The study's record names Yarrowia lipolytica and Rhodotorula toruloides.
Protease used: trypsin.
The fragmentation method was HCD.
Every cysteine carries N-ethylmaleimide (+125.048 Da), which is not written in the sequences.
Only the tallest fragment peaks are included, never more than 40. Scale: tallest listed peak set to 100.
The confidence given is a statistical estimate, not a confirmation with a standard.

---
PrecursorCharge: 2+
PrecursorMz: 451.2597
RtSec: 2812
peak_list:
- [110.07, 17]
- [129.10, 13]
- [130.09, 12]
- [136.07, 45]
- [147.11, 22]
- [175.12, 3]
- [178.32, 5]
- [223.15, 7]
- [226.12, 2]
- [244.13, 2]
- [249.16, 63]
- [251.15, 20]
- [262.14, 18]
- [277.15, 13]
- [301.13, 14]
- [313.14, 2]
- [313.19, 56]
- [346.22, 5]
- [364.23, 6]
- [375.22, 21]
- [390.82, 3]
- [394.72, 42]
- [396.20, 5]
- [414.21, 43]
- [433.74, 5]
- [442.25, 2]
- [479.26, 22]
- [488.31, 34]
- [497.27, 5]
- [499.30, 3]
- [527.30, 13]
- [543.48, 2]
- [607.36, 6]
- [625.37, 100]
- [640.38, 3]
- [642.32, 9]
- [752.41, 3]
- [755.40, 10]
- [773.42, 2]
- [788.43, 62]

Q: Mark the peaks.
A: y1 +K at 147.11, y2 +D at 262.14, y3 +L at 375.22, y4 +L at 488.31, y5 +H at 625.37, y5^2 at 313.19, y6 +Y at 788.43, y6^2 at 394.72, b2 +IY at 277.15, b3 +H at 414.21, b4 +L at 527.30, b5 +L at 640.38, b6 +D at 755.40, y1-18 at 129.10, y1-17 at 130.09, y2-18 at 244.13, y5-18 at 607.36, b3-18 at 396.20, a2 at 249.16, a4 at 499.30, prec-18^2 at 442.25, int(HL-28) at 223.15, int(HL) at 251.15, int(YH) at 301.13, int(HLL) at 364.23, int(HLLD) at 479.26, immonium H at 110.07, immonium Y at 136.07

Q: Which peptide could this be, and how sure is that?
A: IYHLLDK - confident, 99%

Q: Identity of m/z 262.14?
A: The ion y2 accounts for m/z 262.14: the last 2 residues (DK), charge 1+.